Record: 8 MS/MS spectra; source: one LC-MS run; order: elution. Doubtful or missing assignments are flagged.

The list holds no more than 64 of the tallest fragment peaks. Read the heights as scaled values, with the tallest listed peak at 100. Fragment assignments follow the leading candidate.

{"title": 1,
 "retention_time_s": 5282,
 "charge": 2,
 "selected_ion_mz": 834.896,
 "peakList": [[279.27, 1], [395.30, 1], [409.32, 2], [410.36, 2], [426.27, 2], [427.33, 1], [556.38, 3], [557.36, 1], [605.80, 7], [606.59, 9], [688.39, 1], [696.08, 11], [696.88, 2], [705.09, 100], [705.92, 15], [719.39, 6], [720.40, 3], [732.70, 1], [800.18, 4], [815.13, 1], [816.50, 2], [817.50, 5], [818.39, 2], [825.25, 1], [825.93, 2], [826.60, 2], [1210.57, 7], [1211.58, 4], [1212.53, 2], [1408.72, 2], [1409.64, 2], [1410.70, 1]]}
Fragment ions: no assignments
Sequence: no peptide assigned
Measured neutral mass: 1667.777 Da

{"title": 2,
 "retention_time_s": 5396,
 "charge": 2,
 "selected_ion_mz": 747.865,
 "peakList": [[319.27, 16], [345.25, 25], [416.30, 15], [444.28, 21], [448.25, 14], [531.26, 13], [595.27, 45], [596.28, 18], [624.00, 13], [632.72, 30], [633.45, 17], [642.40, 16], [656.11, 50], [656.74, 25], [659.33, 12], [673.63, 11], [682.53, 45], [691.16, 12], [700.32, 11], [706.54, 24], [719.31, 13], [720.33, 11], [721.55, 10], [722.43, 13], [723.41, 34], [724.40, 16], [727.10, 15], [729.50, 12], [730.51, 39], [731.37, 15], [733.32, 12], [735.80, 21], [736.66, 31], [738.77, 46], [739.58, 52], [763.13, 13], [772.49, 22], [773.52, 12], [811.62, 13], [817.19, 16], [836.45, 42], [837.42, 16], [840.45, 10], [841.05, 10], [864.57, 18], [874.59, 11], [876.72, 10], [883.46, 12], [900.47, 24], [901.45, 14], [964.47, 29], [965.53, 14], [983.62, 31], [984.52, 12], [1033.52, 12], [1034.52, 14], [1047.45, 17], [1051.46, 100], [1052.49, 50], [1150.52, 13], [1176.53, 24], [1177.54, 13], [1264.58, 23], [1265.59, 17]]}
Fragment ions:
* 319.27 = y3 +N(deam)GK
* 448.25 = y4 +E
* 595.27 = y5 +F
* 723.41 = y6 +Q
* 836.45 = y7 +L
* 964.47 = y8 +Q
* 1051.46 = y9 +S
* 1150.52 = y10 +V
* 1264.58 = y11 +N
* 632.72 = y11²⁺
* 682.53 = y12²⁺ +V
* 345.25 = b3 +MVN
* 444.28 = b4 +V
* 531.26 = b5 +S
* 659.33 = b6 +Q
* 772.49 = b7 +L
* 900.47 = b8 +Q
* 1047.45 = b9 +F
* 1176.53 = b10 +E
* 1033.52 = y9-H2O
* 1034.52 = y9-NH3
* 642.40 = b6-NH3
* 883.46 = b8-NH3
* 416.30 = a4
* 738.77 = precursor-H2O²⁺
* 596.28 = y5+i
* 724.40 = y6+i
* 773.52 = b7+i
* 837.42 = y7+i
* 901.45 = b8+i
* 965.53 = y8+i
* 1052.49 = y9+i
* 1177.54 = b10+i
* 1265.59 = y11+i
Sequence: MVNVSQLQFEN(deam)GK [95%]
Modifications: deamidation on N11
Molecular formula: C64H103N17O22S
Theoretical neutral mass: 1493.7184 Da
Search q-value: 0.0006
Measured neutral mass: 1493.715 Da
Residues the ladder does not order: N11-K13

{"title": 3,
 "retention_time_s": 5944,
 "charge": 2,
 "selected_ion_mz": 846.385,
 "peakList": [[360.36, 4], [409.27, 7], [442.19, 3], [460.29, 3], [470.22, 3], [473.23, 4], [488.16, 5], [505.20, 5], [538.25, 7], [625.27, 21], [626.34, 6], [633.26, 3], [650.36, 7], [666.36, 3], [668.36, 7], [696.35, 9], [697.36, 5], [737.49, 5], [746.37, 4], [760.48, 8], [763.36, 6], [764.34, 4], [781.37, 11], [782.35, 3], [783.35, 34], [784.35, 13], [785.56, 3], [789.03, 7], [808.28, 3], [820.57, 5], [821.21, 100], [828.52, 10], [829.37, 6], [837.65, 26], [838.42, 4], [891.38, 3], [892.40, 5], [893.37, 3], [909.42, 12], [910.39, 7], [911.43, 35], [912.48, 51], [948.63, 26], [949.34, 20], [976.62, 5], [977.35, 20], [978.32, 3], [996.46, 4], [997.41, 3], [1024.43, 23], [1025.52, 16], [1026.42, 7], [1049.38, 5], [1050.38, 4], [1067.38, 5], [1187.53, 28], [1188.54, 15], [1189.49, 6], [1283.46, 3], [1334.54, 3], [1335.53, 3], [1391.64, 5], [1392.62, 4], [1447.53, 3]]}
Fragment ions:
* 409.27 = y3 +YAR
* 538.25 = y4 +E
* 625.27 = y5 +S
* 696.35 = y6 +A
* 783.35 = y7 +S
* 911.43 = y8 +Q
* 1024.43 = y9 +L
* 1187.53 = y10 +Y
* 1391.64 = y12 +GF
* 760.48 = y13²⁺ +Q
* 789.03 = y14²⁺ +G
* 505.20 = b5
* 668.36 = b6 +Y
* 781.37 = b7 +L
* 909.42 = b8 +Q
* 996.46 = b9 +S
* 1067.38 = b10 +A
* 1283.46 = b12 +SE
* 488.16 = b5-NH3
* 650.36 = b6-H2O
* 763.36 = b7-H2O
* 891.38 = b8-H2O
* 892.40 = b8-NH3
* 1049.38 = b10-H2O
* 837.65 = precursor-H2O²⁺
* 626.34 = y5+i
* 697.36 = y6+i
* 782.35 = b7+i
* 784.35 = y7+i
* 910.39 = b8+i
* 997.41 = b9+i
* 1025.52 = y9+i
* 1188.54 = y10+i
* 1392.62 = y12+i
Sequence: N(deam)GQGFYLQSASEYAR [95%]
Modifications: deamidation on N1
Molecular formula: C74H106N20O26
Theoretical neutral mass: 1690.7587 Da
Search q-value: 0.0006
Measured neutral mass: 1690.755 Da
Residues the ladder does not order: G4-F5, Y13-R15

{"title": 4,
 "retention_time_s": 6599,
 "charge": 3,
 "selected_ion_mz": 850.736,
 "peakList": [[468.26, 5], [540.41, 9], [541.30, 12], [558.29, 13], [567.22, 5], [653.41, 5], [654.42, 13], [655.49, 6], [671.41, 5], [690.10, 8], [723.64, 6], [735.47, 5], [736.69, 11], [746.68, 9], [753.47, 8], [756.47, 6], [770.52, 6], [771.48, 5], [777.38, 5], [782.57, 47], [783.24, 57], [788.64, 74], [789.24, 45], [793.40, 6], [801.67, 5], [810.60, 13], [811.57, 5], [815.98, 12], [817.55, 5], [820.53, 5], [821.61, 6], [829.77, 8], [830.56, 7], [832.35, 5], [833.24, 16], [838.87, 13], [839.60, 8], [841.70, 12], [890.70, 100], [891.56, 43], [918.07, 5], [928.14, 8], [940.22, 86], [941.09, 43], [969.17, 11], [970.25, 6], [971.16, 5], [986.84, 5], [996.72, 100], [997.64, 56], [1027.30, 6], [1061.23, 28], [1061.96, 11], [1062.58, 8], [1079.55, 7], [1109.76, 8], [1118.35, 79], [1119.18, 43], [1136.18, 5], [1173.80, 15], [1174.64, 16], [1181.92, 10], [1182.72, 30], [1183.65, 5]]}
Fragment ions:
* 1079.55 = y9
* 690.10 = y12²⁺ +SVI
* 746.68 = y13²⁺ +I
* 810.60 = y14²⁺ +Q
* 890.70 = y15²⁺ +C(cam)
* 940.22 = y16²⁺ +V
* 996.72 = y17²⁺ +L
* 1061.23 = y18²⁺ +E
* 1118.35 = y19²⁺ +N
* 1181.92 = y20²⁺ +Q
* 788.64 = y20³⁺
* 558.29 = b5
* 671.41 = b6 +L
* 770.52 = b7 +V
* 1174.64 = y10-H2O
* 541.30 = b5-NH3
* 653.41 = b6-H2O
* 654.42 = b6-NH3
* 753.47 = b7-NH3
* 540.41 = y9²⁺ or b5-H2O
* 655.49 = b6-NH3+i
Sequence: SVQNELVC(cam)QISVIGMTC(cam)HSC(cam)VK with an M+1 precursor [85%] / SVQNELVC(cam)Q(deam)ISVIGMTC(cam)HSC(cam)VK [15%]
Modifications: carbamidomethylation on C8, carbamidomethylation on C17 and carbamidomethylation on C20
Molecular formula: C104H177N31O35S4
Theoretical neutral mass: 2548.1906 Da
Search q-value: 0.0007
Measured neutral mass: 2549.186 Da (M+1 peak)
Residues the ladder does not order: S1-V2, S11-I13, G14-K22

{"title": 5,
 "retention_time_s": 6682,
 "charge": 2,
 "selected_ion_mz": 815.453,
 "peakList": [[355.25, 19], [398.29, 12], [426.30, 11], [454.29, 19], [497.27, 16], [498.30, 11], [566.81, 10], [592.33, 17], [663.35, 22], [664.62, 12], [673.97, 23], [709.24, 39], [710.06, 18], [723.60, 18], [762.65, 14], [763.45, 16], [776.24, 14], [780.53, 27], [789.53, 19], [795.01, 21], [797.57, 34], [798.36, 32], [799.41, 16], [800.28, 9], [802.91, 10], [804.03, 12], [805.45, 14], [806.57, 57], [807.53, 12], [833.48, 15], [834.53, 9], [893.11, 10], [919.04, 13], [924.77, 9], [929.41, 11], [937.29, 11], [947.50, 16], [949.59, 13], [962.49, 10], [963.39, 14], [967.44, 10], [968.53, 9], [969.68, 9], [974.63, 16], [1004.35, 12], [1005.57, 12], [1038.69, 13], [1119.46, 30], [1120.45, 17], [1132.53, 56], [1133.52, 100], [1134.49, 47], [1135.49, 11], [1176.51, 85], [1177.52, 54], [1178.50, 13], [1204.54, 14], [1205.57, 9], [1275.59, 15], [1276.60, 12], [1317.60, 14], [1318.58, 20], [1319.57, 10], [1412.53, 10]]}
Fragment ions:
* 592.33 = y6
* 663.35 = y7 +A
* 833.48 = y9 +GL
* 947.50 = y10 +N
* 1119.46 = y12 +N(deam)G
* 1176.51 = y13 +G
* 1275.59 = y14 +V
* 673.97 = y15²⁺ +A
* 723.60 = y16²⁺ +V
* 355.25 = b4
* 454.29 = b5 +V
* 797.57 = b9
* 967.44 = b11 +GL
* 949.59 = b11-H2O
* 426.30 = a5
* 806.57 = precursor-H2O²⁺
* 834.53 = y9+i
* 1120.45 = y12+i
* 1177.52 = y13+i
* 1276.60 = y14+i
Sequence: ALVAVGN(deam)GNGLAGFAVAK [85%] / ALVAVGNGN(deam)GLAGFAVAK [5%]
Modifications: deamidation on N7
Molecular formula: C73H120N20O22
Theoretical neutral mass: 1628.8886 Da
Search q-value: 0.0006
Measured neutral mass: 1628.891 Da
Residues the ladder does not order: A1-L2, N7-G8, G10-L11, G13-K18

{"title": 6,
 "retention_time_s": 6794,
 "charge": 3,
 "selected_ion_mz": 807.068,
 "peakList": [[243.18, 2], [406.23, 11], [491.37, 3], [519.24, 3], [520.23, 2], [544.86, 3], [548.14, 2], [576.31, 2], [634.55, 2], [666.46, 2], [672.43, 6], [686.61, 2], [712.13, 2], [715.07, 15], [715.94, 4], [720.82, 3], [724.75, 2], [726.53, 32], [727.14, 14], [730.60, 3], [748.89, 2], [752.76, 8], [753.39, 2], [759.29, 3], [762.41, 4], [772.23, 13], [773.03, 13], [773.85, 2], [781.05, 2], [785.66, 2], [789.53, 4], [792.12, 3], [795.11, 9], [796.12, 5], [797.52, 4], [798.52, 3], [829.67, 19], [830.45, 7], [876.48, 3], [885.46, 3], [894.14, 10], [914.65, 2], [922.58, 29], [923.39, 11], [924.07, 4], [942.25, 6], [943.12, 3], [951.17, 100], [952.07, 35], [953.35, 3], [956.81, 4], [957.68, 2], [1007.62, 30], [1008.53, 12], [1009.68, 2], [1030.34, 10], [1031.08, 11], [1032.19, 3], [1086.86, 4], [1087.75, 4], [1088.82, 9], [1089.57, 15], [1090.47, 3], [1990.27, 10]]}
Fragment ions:
* 544.86 = y9²⁺
* 715.07 = y13²⁺
* 772.23 = y14²⁺ +N(deam)
* 829.67 = y15²⁺ +N
* 894.14 = y16²⁺ +E
* 922.58 = y17²⁺ +G
* 951.17 = y18²⁺ +G
* 634.55 = y18³⁺
* 1007.62 = y19²⁺ +L
* 726.53 = y20³⁺ +Y
* 243.18 = b2 +LE
* 406.23 = b3 +Y
* 519.24 = b4 +L
* 576.31 = b5 +G
* 762.41 = b7 +GE
* 876.48 = b8 +N
* 1030.34 = b10-H2O
* 491.37 = a4
* 1088.82 = y20²⁺ or y9
Sequence: LEYLGGENN(deam)GIAVISMERPEAR [80%] / something unlisted [20%]
Measured neutral mass: 2418.182 Da

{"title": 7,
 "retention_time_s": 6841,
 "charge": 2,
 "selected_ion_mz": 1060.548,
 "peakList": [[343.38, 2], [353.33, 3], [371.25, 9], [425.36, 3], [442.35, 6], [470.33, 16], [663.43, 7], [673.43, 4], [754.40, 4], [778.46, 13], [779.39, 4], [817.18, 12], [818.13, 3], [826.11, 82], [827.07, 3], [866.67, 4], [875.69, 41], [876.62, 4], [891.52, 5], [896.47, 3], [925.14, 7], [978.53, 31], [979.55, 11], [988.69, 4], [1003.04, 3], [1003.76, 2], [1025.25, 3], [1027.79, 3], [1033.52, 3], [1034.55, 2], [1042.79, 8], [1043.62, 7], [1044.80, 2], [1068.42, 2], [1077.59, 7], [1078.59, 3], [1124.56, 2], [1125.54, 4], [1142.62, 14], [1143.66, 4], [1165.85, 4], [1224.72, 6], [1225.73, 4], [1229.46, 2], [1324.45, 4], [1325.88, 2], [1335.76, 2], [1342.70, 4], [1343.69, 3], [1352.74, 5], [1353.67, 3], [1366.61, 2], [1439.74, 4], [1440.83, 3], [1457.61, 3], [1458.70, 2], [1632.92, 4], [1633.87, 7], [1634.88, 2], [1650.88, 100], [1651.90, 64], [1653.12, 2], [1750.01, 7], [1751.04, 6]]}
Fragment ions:
* 778.46 = y8
* 891.52 = y9 +I
* 978.53 = y10 +S
* 1077.59 = y11 +V
* 1224.72 = y12 +F
* 1352.74 = y13 +Q
* 1650.88 = y16 +PNS
* 826.11 = y16²⁺
* 1750.01 = y17 +V
* 875.69 = y17²⁺
* 925.14 = y18²⁺ +V
* 1003.04 = y20²⁺ +GV
* 371.25 = b4
* 470.33 = b5 +V
* 896.47 = b9
* 1142.62 = b11 +FV
* 1342.70 = b13 +SI
* 1335.76 = y13-NH3
* 1632.92 = y16-H2O
* 1633.87 = y16-NH3
* 817.18 = y16-H2O²⁺
* 353.33 = b4-H2O
* 1124.56 = b11-H2O
* 1125.54 = b11-NH3
* 442.35 = a5
* 779.39 = y8+i
* 979.55 = y10+i
* 1078.59 = y11+i
* 1143.66 = b11+i
* 1225.73 = y12+i
* 1343.69 = b13+i
* 1353.67 = y13+i
* 1634.88 = y16-NH3+i
* 1651.90 = y16+i
* 1751.04 = y17+i
Sequence: N(deam)GVVVPNSQFVSIDGSTGTLK [95%]
Modifications: deamidation on N1
Molecular formula: C92H150N24O33
Theoretical neutral mass: 2119.0797 Da
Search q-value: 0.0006
Measured neutral mass: 2119.081 Da
Residues the ladder does not order: G2-V3, P6-S8, D14-K21

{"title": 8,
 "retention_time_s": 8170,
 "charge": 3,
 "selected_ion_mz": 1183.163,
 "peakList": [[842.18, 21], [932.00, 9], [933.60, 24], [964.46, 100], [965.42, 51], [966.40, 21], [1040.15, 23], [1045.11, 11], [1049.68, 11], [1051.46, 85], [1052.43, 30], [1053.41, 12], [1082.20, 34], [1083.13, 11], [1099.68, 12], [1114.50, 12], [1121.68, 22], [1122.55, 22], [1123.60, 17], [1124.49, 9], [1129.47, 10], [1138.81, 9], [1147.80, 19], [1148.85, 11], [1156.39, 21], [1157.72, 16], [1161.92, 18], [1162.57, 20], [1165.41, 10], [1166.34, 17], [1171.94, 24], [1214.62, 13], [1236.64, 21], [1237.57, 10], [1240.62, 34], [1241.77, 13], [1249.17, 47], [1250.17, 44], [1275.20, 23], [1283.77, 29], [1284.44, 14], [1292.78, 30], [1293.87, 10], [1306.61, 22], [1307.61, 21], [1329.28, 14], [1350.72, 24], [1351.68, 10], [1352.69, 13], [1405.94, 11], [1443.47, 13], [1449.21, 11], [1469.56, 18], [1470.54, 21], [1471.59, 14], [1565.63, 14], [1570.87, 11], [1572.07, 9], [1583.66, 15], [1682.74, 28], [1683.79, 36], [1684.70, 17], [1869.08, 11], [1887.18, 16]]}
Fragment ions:
* 964.46 = y8
* 1051.46 = y9 +S
* 1122.55 = y10 +A
* 1236.64 = y11 +N
* 1350.72 = y12 +N
* 933.60 = y17²⁺
* 1040.15 = y19²⁺ +NV
* 1121.68 = y20²⁺ +Y
* 1449.21 = y25²⁺
* 1306.61 = b11
* 1469.56 = b12 +Y
* 1583.66 = b13 +N
* 1682.74 = b14 +V
* 842.18 = b14²⁺
* 1099.68 = b19²⁺
* 1249.17 = b22²⁺ +NNA
* 1292.78 = b23²⁺ +S
* 1405.94 = b25²⁺ +PE
* 1565.63 = b13-H2O
* 1283.77 = b23-H2O²⁺
* 965.42 = y8+i
* 1052.43 = y9+i
* 1123.60 = y10+i
* 1237.57 = y11+i
* 1307.61 = b11+i
* 1351.68 = y12+i
* 1683.79 = b14+i
Sequence: SEGDFDH(cam)WFGAYNVGEDDVNNASPEEAEAYR [15%] / (cam)-SEGDFDHWFGAYNVGEDDVNNASPEEAEAYR [10%] / SEGD(cam)FDHWFGAYNVGEDDVNNASPEEAEAYR [5%] / SEGDFD(cam)HWFGAYNVGEDDVNNASPEEAEAYR [5%] / something unlisted [65%]
Measured neutral mass: 3546.467 Da

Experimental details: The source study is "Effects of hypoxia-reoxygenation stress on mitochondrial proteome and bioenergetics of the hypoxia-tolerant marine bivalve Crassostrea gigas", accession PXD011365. The sample was taken from Magallana gigas. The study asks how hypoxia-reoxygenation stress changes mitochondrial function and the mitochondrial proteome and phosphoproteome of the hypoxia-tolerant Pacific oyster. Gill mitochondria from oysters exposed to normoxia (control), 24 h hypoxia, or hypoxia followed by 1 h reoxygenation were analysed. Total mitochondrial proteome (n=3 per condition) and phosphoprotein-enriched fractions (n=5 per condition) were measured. Experimental condition: material: gill mitochondria; extract: phosphoprotein-enriched mitochondrial proteins. Protein cleavage by trypsin. Acquired with CID fragmentation. Expect fragment mass errors of up to 0.5 m/z.